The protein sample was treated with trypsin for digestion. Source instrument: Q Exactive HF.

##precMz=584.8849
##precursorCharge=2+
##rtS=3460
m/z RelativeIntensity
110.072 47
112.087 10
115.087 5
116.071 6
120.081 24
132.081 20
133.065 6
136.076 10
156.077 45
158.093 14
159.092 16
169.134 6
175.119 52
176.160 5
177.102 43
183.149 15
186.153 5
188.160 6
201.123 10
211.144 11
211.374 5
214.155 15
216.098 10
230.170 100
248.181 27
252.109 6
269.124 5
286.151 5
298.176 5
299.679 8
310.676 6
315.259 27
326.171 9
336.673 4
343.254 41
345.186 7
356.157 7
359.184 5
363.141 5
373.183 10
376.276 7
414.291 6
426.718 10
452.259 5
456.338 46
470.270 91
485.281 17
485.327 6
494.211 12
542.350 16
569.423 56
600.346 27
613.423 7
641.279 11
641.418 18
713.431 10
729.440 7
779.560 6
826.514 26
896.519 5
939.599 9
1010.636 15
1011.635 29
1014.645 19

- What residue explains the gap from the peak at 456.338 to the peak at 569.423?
  The gap is 113.085, which matches leucine or isoleucine (L/I), residue mass 113.084.

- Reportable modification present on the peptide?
  Yes (a TMT 6/10/11-plex tag on the N-terminus).

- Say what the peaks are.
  {"R-NH3 immonium": 112.087, "y(1)-NH3": 158.093, "y(1)": 175.119, "cleaved tag": 230.170, "y(2)-NH3": 286.151, "int. PIS": 298.176, "a(1)": 315.259, "b(1)": 343.254, "y(3)-NH3": 373.183, "b(2)": 456.338, "y(4)-H2O": 485.281, "b(3)": 569.423, "y(5)": 600.346, "y(6)": 713.431, "b(5)": 779.560, "y(7)": 826.514}

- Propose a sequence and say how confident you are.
  (tmt)-ILIPISQR
ID confidence: near certain

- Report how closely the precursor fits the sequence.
  The deviation from the calculated m/z of 584.8844 is +0.9 ppm.